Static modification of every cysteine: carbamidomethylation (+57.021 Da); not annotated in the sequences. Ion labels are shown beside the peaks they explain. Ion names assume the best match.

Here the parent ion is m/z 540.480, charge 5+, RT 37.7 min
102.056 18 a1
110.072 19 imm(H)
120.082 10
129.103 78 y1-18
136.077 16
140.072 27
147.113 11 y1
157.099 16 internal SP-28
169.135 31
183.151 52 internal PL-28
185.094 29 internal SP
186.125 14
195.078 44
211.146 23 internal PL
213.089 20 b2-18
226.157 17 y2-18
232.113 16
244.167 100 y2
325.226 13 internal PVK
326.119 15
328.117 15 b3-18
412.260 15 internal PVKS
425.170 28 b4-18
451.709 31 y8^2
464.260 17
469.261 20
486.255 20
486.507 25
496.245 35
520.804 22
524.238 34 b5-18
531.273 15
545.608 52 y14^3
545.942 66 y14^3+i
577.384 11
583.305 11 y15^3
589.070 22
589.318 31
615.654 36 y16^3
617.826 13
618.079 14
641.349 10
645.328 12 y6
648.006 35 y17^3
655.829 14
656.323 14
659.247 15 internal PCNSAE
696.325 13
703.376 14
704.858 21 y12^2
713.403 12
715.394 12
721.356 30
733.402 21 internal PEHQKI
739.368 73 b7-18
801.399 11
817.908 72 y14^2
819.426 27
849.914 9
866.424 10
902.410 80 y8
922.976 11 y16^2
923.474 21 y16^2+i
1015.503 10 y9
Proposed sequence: ETDPVKSPPLPEHQKIPCNSAEPK
How sure: 90%
PTMs: only the fixed ones | Chemical formula: C117H188N32O39S | Explained intensity: 64% | Bond coverage: 10 of 23 | Protein match: Chromosome alignment-maintaining phosphoprotein 1 (CHAMP1, Q96JM3) | Protein's organism: Homo sapiens | Neutral mass: 2697.364 Da | Residues whose order the peaks leave open: E1-S7, P11-E12, H13-K15, P17-C18, N19-E22

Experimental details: Origin (species): Homo sapiens. The sample: extract: whole proteome; method: triplex SILAC (light/medium/heavy), basic reversed-phase fractionation, Q Exactive; silac mix: light DMSO, medium lenalidomide 1 uM, heavy lenalidomide 10 uM; fraction: 19. Proteins were subjected to digestion with trypsin. Fragmentation by HCD.